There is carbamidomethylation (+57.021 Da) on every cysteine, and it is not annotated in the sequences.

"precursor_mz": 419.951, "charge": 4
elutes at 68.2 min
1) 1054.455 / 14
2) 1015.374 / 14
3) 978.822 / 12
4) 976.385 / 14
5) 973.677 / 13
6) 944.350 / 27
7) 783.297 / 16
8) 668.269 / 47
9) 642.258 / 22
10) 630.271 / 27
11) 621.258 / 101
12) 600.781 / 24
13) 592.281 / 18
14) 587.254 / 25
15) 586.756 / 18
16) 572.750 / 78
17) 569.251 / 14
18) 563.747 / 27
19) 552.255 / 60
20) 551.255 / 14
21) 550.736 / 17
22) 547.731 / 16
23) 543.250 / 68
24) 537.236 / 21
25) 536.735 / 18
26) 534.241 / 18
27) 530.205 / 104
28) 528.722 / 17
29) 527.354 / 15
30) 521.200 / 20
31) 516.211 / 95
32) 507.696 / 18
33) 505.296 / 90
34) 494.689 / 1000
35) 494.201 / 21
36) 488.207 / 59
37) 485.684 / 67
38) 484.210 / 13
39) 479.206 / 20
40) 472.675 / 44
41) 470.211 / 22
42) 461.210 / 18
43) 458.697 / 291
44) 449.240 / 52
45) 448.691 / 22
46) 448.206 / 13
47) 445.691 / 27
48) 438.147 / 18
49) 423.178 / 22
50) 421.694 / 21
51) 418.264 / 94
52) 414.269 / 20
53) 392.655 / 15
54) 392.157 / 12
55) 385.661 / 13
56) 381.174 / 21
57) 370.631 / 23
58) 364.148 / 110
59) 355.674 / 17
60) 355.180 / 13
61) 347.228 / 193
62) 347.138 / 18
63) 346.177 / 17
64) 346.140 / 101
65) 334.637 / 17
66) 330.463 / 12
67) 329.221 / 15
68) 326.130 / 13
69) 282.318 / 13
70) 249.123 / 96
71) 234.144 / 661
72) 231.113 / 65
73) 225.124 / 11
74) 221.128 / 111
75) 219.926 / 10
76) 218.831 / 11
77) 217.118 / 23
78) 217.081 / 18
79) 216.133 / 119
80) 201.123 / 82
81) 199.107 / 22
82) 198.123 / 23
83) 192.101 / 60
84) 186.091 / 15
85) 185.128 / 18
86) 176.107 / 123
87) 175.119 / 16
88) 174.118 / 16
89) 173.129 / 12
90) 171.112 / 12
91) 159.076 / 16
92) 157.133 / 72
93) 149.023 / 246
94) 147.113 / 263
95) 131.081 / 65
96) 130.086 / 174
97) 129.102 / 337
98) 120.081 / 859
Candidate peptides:
* FTDIPGGFDALSAISK and a calcium ion in place of two protons (+37.947 Da), position not fixed by the fragments: 90%
From protein: Uncharacterized protein (PTTT1_LOCUS15334, A0A8J9T9Z0)
Taxon: Phaeodactylum tricornutum
Observed mass: 1675.775 Da
What each peak is: immonium F = 120.081, y2+ = 234.144, y1-H2O+ = 129.102, y1+ = 147.113, y3+ = 347.228, y1-NH3+ = 130.086, y2-H2O+ = 216.133, a2+ = 221.128, b3+ = 364.148, b3-H2O+ = 346.140, b2+ = 249.123, y4+ = 418.264, y5+ = 505.296, y4-NH3++ = 201.123, int AL-CO = 157.133, y11-H2O++ = 543.250, int SA-CO = 131.081, b2-H2O+ = 231.113, y11++ = 552.255, y12++ = 600.781, y2-NH3+ = 217.118, int AL = 185.128, int TD = 217.081, y3++ = 174.118, int SA = 159.076, y3-H2O+ = 329.221

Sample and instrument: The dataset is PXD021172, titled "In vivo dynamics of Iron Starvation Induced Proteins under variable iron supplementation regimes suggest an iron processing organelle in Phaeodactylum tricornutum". The specimen is from Phaeodactylum tricornutum. The protease used was trypsin. MS/MS acquired on Q Exactive Plus.